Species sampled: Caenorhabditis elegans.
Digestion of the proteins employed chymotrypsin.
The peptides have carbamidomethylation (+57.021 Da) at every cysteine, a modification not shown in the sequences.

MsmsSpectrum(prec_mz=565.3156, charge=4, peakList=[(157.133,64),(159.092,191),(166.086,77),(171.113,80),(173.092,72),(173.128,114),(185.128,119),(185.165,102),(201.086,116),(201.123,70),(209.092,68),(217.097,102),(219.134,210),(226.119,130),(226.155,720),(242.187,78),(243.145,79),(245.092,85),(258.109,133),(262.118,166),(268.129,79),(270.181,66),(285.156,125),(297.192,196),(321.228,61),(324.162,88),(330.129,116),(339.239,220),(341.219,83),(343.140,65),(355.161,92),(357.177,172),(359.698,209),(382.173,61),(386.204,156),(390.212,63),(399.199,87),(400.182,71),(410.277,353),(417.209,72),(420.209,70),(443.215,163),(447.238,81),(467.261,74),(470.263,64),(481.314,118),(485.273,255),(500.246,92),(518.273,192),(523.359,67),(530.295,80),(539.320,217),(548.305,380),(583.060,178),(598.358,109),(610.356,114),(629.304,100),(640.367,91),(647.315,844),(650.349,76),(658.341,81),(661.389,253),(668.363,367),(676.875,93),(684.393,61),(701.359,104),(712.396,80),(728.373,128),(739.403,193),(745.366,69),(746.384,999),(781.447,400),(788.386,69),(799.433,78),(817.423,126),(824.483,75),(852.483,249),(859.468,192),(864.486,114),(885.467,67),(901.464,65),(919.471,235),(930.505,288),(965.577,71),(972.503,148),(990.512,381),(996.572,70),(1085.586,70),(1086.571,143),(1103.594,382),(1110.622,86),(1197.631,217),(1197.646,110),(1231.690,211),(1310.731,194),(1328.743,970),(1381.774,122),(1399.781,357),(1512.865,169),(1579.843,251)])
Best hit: FNKGAEVIAPKLAEELKSNSL, 99%
Intensity explained: 68% | Backbone bonds with an ion: 16 of 20 | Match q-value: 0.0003 | Protein match: Glutamate dehydrogenase (gdh-1, Q23621) | Position in protein: 51-71 | Stretches of unproven order: F1-N2, S18-N19, S20-L21
Annotation: int. IA-CO (157.133), int. AE-CO (173.092), int. IA (185.128), int. AE (201.086), y2-H2O (201.123), y2 (219.134), int. PK (226.155), int. KL (242.187), int. NK (243.145), b2-NH3 (245.092), int. GAE (258.109), b2 (262.118), int. APK (297.192), b6++ (324.162), int. AEE (330.129), int. PKL (339.239), int. GAEV (357.177), int. KGAE (386.204), b3 (390.212), int. IAPK (410.277), int. KSNS (417.209), y4 (420.209), int. LAEE (443.215), b4 (447.238), y13+++ (467.261), b5 (518.273), y5-H2O (530.295), int. PKLAE (539.320), y5 (548.305), b6-H2O (629.304), b6 (647.315), y6 (661.389), int. PKLAEE (668.363), b7-H2O (728.373), b7 (746.384), b15++ (799.433), b8 (859.468), y8-H2O (901.464), y8 (919.471), b9 (930.505), y9-H2O (972.503), y9 (990.512), y10-H2O (1085.586), y10-NH3 (1086.571), y10 (1103.594), y11 (1231.690), y12-H2O (1310.731), y12 (1328.743), y13-H2O (1381.774), y13 (1399.781), y14 (1512.865), b15-H2O (1579.843)